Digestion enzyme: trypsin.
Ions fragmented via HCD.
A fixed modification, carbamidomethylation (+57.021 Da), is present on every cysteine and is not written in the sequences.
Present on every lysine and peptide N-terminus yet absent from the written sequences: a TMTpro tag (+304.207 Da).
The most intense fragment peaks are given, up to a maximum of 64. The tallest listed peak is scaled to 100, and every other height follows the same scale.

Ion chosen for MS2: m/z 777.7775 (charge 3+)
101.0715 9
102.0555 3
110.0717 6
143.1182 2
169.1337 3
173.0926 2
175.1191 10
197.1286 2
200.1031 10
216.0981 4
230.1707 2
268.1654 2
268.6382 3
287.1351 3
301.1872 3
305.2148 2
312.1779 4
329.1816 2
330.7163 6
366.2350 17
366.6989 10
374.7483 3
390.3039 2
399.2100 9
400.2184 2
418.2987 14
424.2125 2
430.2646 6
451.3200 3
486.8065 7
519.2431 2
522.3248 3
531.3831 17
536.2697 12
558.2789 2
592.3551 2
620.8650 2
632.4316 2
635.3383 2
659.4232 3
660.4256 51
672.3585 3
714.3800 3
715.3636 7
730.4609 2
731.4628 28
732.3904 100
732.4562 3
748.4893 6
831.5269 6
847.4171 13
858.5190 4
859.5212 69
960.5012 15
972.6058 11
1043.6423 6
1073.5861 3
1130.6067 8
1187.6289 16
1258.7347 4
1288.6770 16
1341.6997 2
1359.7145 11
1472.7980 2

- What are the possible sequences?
  LLEAQIATGGIIDPVHSHR (confidence 99%)

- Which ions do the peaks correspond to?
  * 101.0715 = imm(Q)
* 102.0555 = imm(E)
* 110.0717 = imm(H)
* 169.1337 = internal PV-CO
* 173.0926 = internal AT
* 175.1191 = y1
* 197.1286 = internal PV
* 200.1031 = internal AQ
* 216.0981 = internal TGG
* 268.6382 = y4++
* 287.1351 = internal ATGG
* 305.2148 = intact tag
* 312.1779 = y2
* 329.1816 = internal TGGI
* 366.6989 = y6++
* 390.3039 = a1
* 399.2100 = y3
* 418.2987 = b1
* 424.2125 = y7++
* 519.2431 = y4-NH3
* 531.3831 = b2
* 536.2697 = y4
* 558.2789 = internal PVHSH
* 632.4316 = a3
* 635.3383 = y5
* 660.4256 = b3
* 714.3800 = y6-H2O
* 715.3636 = y6-NH3
* 731.4628 = b4
* 732.3904 = y6
* 831.5269 = a5
* 847.4171 = y7
* 859.5212 = b5
* 960.5012 = y8
* 972.6058 = b6
* 1043.6423 = b7
* 1073.5861 = y9
* 1130.6067 = y10
* 1187.6289 = y11
* 1258.7347 = b10
* 1288.6770 = y12
* 1341.6997 = y13-H2O
* 1359.7145 = y13
* 1472.7980 = y14

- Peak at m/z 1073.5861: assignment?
  The signal at m/z 1073.5861 corresponds to y9, namely the last 9 residues (IIDPVHSHR), charge 1+.

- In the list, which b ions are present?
  b1, b2, b3, b4, b5, b6, b7 and b10.

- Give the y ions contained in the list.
  y1, y2, y3, y4, y5, y6, y7, y8, y9, y10, y11, y12, y13 and y14.

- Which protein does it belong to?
  Plectin (PLEC, Q15149, Homo sapiens), residues 3601 to 3619; number of other genes with the same peptide: 1.